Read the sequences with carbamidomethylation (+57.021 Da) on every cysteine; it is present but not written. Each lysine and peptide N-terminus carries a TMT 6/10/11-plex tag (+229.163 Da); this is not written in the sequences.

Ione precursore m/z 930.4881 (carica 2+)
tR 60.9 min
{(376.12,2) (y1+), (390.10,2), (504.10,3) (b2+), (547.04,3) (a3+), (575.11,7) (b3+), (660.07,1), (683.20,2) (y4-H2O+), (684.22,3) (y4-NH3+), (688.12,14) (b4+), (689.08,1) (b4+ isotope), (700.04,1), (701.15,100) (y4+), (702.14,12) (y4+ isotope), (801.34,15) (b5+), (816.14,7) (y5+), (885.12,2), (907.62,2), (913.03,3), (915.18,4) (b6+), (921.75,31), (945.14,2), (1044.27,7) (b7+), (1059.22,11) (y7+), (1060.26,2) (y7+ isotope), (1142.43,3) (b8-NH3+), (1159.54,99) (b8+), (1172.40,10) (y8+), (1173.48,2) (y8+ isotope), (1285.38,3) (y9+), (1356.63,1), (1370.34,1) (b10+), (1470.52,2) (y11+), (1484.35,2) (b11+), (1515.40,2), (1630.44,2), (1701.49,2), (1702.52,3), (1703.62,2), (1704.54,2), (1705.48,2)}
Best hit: CNAIINEDPNNK (99%)
Elemental formula: C72[13C]8H132N20[15N]2O26S
Calculated monoisotopic mass: 1858.9613 Da
Precursor error: +0.2 ppm
Intensity explained: 84%
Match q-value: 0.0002
Protein match: Kinesin-like protein KIF1A (Kif1a, P33173)
Position in protein: 356-367
Precursor neutral mass: 1858.962 Da

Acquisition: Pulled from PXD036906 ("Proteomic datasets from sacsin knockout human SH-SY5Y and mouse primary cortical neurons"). The sample analysed here came from Mus musculus. Cleavage enzyme: trypsin. Method used for fragmentation: CID. Low-resolution MS/MS; allow 0.5 m/z on fragment masses.